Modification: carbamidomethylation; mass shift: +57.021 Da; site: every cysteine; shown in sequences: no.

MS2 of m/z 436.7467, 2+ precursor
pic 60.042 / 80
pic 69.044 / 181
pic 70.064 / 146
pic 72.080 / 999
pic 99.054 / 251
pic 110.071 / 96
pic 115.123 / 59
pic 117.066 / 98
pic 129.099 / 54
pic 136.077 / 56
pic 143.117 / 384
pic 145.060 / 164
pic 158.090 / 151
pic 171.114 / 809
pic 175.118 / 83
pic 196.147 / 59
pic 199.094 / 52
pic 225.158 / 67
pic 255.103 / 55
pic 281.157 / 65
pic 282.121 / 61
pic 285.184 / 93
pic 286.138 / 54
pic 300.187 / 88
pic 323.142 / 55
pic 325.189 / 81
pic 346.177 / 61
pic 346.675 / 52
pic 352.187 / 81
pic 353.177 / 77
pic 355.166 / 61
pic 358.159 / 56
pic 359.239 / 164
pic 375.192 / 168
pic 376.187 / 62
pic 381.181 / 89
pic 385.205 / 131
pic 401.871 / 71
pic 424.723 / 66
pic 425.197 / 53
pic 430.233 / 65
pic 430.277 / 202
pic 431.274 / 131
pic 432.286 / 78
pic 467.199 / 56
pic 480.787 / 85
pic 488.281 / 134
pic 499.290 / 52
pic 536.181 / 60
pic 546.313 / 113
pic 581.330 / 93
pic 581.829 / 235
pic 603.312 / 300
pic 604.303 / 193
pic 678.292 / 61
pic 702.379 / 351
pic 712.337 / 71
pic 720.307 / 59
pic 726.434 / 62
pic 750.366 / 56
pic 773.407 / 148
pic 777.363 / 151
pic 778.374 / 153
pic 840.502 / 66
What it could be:
  VAVDLAER | secure, 99%
Matched intensity: 44% | Precursor neutral mass: 871.479 Da | Residues the ladder does not order: A6-E7
Marked peaks: y1 at 175.118; y3 at 375.192; y4 at 488.281; y5 at 603.312; y6 at 702.379; y7 at 773.407; b2 at 171.114; b4 at 385.205; y1-NH3 at 158.090; a2 at 143.117; int. AVD at 286.138; imm(V) at 72.080
Probable second peptide in the scan: GSANHPNVVALAR, 3+, precursor 435.91. Ions: b2 at 145.060; y3 at 359.239; y4 at 430.277; b5 at 467.199; b7 at 678.292; b8 at 777.363

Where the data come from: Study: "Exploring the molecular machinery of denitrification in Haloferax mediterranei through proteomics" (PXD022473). Taxonomy: Haloferax mediterranei ATCC 33500. Recorded for this sample: strain: R-4 (ATCC 33500); material: membrane fraction (detergent micelles); genotype: wild type; treatment: anaerobic with 50 mM nitrate (denitrifying); time: 6 days anaerobic incubation; medium: 20% salt water with 0.5% yeast extract; extract: Triton X-100 solubilised membrane proteins; method: reversed-phase peptide LC, positive ESI QTOF, Auto MS/MS. Protease: trypsin. The experiment used CID for fragmentation.